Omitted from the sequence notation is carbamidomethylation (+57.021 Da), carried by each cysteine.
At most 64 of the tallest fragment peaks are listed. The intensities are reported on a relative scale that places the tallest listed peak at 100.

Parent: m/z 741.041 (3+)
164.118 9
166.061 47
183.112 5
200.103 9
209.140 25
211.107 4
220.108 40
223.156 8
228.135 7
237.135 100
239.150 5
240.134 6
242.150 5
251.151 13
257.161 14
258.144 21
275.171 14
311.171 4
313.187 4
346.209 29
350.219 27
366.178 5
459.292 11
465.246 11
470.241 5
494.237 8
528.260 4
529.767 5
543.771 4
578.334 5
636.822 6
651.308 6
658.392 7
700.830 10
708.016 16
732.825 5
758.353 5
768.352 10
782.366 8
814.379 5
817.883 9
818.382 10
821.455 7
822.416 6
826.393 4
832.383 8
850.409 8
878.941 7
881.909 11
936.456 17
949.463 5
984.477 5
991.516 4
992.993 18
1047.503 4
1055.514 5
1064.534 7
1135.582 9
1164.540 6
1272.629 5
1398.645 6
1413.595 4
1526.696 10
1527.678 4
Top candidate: VHLDIQAGDHAQDYAQIAQK
Estimated confidence: 0.99
Modified residues: none | Theoretical neutral mass: 2220.0923 Da | Intensity explained: 66% | Cleavages seen: 15 of 19 | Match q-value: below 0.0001 | From protein: GOLD domain-containing protein (tmed-4, Q9U1Z4) | Location: 115-134 | Taxon: Caenorhabditis elegans | Order taken from the database: A7-D9, Q12-D13, Q19-K20
Annotated peaks: internal QA = 200.103, a(2)+ = 209.140, internal HL-CO = 223.156, b(2)+ = 237.135, internal IQ = 242.150, internal HL = 251.151, y(2)-H2O+ = 257.161, y(2)-NH3+ = 258.144, y(2)+ = 275.171, internal IQA = 313.187, y(3)+ = 346.209, b(3)+ = 350.219, internal HLD = 366.178, y(4)+ = 459.292, b(4)+ = 465.246, b(10)++ = 543.771, b(5)+ = 578.334, y(11)++ = 636.822, y(6)+ = 658.392, b(13)++ = 700.830, y(19)+++ = 708.016, y(14)++ = 758.353, b(14)++ = 782.366, b(15)++ = 817.883, b(15)++ M+1 = 818.382, y(7)+ = 821.455, y(16)++ = 878.941, b(16)++ = 881.909, y(17)++ = 936.456, b(9)+ = 949.463, y(18)-NH3++ = 984.477, y(18)++ = 992.993, y(9)-NH3+ = 1047.503, y(9)+ = 1064.534, y(10)+ = 1135.582, y(11)+ = 1272.629

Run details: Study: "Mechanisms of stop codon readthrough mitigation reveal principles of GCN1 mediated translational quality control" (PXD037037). Species listed for the study: Caenorhabditis elegans and Homo sapiens. Digestion of the proteins employed trypsin. Fragment spectra were generated by HCD and measured on Q Exactive HF.